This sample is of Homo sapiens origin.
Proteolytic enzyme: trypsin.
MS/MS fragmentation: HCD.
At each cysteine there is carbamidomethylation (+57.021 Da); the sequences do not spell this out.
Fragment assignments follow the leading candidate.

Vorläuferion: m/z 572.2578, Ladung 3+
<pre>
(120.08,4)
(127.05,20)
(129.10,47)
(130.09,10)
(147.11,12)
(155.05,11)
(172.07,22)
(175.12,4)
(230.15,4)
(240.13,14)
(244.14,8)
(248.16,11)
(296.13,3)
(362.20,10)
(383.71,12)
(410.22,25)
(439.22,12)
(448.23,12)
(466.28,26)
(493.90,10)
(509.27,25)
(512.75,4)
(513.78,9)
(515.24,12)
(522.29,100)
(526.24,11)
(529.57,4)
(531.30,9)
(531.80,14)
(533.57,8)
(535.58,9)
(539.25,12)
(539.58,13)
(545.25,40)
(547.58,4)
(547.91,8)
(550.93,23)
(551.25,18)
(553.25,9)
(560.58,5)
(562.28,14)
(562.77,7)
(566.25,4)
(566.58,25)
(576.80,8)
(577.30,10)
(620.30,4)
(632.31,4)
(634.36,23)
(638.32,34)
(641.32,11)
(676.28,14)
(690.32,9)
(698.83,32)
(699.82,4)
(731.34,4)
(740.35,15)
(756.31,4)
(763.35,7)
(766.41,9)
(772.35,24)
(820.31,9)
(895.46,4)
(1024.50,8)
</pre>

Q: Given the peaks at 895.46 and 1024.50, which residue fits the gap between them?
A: A residue mass of 129.04, that of glutamate (E), matches the observed gap of 129.04.

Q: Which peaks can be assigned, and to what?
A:
147.11: y1
248.16: y2
362.20: y3
509.27: y4
638.32: y5
766.41: y6
383.71: y6++
895.46: y7
448.23: y7++
1024.50: y8
512.75: y8++
576.80: y9++
641.32: y10++
698.83: y11++
772.35: y12++
515.24: y12+++
553.25: y13+++
172.07: b2
820.31: b7
129.10: y1-H2O
130.09: y1-NH3
230.15: y2-H2O
620.30: y5-H2O
439.22: y7-H2O++
632.31: y10-H2O++
690.32: y11-NH3++
740.35: y12-CH4SO++
763.35: y12-H2O++
155.05: b2-NH3
550.93: precursor-CH4SO+++
566.25: precursor-H2O+++
566.58: precursor-NH3+++
120.08: F immonium
577.30: y9++ isotope

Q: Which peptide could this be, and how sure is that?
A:
1. GNM(ox)DEKEEKEFNTK - 99%